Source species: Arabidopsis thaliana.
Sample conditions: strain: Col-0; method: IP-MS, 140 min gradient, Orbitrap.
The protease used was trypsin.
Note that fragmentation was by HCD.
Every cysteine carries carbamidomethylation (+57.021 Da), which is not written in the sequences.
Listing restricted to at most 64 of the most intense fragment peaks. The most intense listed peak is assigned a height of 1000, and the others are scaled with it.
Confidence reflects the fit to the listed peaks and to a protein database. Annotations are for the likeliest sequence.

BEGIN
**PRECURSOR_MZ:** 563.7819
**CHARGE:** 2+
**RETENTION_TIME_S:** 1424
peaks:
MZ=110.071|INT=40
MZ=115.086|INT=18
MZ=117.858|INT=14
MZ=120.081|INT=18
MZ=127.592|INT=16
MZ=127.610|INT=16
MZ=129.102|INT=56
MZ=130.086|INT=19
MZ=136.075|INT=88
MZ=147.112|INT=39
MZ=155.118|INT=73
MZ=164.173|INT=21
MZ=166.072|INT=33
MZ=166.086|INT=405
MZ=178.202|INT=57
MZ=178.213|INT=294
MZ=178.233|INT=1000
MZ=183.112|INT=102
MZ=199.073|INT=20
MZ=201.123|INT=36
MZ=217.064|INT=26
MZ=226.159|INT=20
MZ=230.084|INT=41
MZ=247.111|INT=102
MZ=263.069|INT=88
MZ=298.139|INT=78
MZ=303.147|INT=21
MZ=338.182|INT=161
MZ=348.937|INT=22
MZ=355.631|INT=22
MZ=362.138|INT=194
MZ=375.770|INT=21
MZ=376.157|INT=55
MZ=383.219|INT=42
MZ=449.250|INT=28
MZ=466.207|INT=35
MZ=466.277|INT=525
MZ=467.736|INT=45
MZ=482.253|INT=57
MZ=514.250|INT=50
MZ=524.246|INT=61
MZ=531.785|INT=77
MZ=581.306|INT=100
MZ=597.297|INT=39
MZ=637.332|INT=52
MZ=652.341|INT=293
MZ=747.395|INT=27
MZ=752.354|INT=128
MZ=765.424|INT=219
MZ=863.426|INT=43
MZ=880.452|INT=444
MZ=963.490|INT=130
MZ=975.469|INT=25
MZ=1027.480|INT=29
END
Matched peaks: {"y1-H2O": 129.10, "y1-NH3": 130.09, "imm. Y": 136.08, "y1": 147.11, "b2-CH4SO": 183.11, "b2": 247.11, "b3-CH4SO": 298.14, "b3": 362.14, "internal-M[Oxidation]DL": 376.16, "y6++": 383.22, "y3-NH3": 449.25, "y3": 466.28, "y8++": 514.25, "p-CH4SO++": 531.79, "y4": 581.31, "y5": 652.34, "y6": 765.42, "y7-NH3": 863.43, "y7": 880.45, "y8-CH4SO": 963.49, "y8": 1027.48}
Proposed sequence: VM[Oxidation]DLADYRK
Probability correct: 99%
Lower-ranked matches: none
Modifications: oxidation on M2 | Explained intensity: 48% | Bonds covered: 7 of 8 | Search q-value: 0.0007 | Precursor neutral mass: 1125.549 Da